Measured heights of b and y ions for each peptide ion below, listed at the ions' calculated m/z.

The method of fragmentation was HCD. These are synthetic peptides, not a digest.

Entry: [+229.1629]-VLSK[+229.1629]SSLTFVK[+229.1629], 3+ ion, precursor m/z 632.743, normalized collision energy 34
329.239	83	b1
376.276	100	y1
442.323	32	b2
443.810	39	b4²⁺
475.344	52	y2
487.326	34	b5²⁺
529.355	10	b3
530.842	90	b6²⁺
587.384	99	b7²⁺
622.413	57	y3
637.908	98	b8²⁺
684.437	11	y8²⁺
711.442	43	b9²⁺
723.460	51	y4
727.953	36	y9²⁺
760.976	35	b10²⁺
784.495	75	y10²⁺
836.544	16	y5
923.576	11	y6
1010.608	11	y7

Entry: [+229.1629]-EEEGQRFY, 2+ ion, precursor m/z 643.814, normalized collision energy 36
182.081	27	y1
329.150	25	y2
359.213	43	b1
479.743	83	b6²⁺
485.251	11	y3
488.255	68	b2
553.277	18	b7²⁺
613.309	5	y4
617.298	100	b3
670.331	68	y5
674.319	61	b4
799.373	45	y6
802.378	69	b5
928.416	55	y7

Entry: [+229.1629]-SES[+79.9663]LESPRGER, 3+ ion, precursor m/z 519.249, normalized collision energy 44
175.119	100	y1
181.095	2	y3²⁺
304.162	7	y2
307.672	33	y5²⁺
317.202	24	b1
351.188	93	y6²⁺
361.183	47	y3
415.709	7	y7²⁺
446.245	41	b2
472.251	13	y8²⁺
614.337	3	y5
701.369	7	y6

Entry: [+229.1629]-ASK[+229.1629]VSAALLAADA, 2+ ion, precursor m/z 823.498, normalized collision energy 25
205.082	3	y2
276.119	3	y3
301.207	2	b1
347.156	3	y4
460.240	3	y5
501.821	6	b6²⁺
537.340	21	b7²⁺
573.324	2	y6
593.882	58	b8²⁺
650.424	88	b9²⁺
685.942	100	b10²⁺
721.461	66	b11²⁺
778.974	89	b12²⁺
802.430	2	y9
844.566	2	b4
931.598	1	b5
1002.635	2	b6
1073.672	4	b7
1186.756	5	b8
1299.840	3	b9

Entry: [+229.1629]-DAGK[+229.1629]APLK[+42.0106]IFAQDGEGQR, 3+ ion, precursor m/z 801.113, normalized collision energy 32
175.119	26	y1
303.178	2	y2
345.197	24	b1
360.199	40	y3
415.760	19	b4²⁺
451.279	49	b5²⁺
473.256	2	b3
489.242	2	y4
499.805	8	b6²⁺
546.263	100	y5
556.347	33	b7²⁺
641.400	87	b8²⁺
661.290	13	y6
697.942	50	b9²⁺
750.894	2	y13²⁺
771.476	21	b10²⁺
789.349	14	y7
806.995	11	b11²⁺
830.514	6	b4
860.386	21	y8
871.024	3	b12²⁺
901.551	11	b5
928.538	13	b13²⁺
993.552	1	y16²⁺
1007.454	26	y9
1021.570	3	b15²⁺
1029.071	2	y17²⁺
1114.110	4	b17²⁺
1120.538	13	y10
1281.793	3	b8
1290.644	5	y11
1500.781	4	y13

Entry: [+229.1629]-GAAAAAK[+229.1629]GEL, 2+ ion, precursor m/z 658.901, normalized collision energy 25
287.192	9	b1
358.229	19	b2
429.266	19	b3
500.321	48	b7²⁺
528.832	17	b8²⁺
571.340	16	b5
593.353	100	b9²⁺
642.377	11	b6
675.424	12	y4
746.461	13	y5
817.498	17	y6
888.535	9	y7
959.572	9	y8
1030.609	8	y9

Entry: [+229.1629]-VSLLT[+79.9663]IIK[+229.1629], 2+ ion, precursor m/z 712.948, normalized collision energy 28
329.239	73	b1
376.276	89	y1
416.271	19	b2
489.360	72	y2
529.355	34	b3
602.444	100	y3
642.439	59	b4
783.458	13	y4
936.537	8	b6
1049.621	20	b7
1096.658	26	y7

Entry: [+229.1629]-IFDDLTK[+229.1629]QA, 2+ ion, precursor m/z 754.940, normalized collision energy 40
218.114	1	y2
343.254	62	b1
490.323	17	b2
575.371	32	y3
605.350	54	b3
646.387	13	b7²⁺
676.419	25	y4
710.416	9	b8²⁺
720.377	100	b4
789.503	30	y5
833.461	25	b5
904.530	22	y6
934.508	16	b6
1019.557	10	y7
1166.625	28	y8

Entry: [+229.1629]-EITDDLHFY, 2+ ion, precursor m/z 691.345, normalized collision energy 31
329.150	6	y2
359.213	3	b1
466.208	8	y3
472.297	2	b2
527.274	50	b7²⁺
573.345	2	b3
579.293	5	y4
600.809	11	b8²⁺
688.371	9	b4
694.320	1	y5
803.398	69	b5
916.482	100	b6
1053.541	5	b7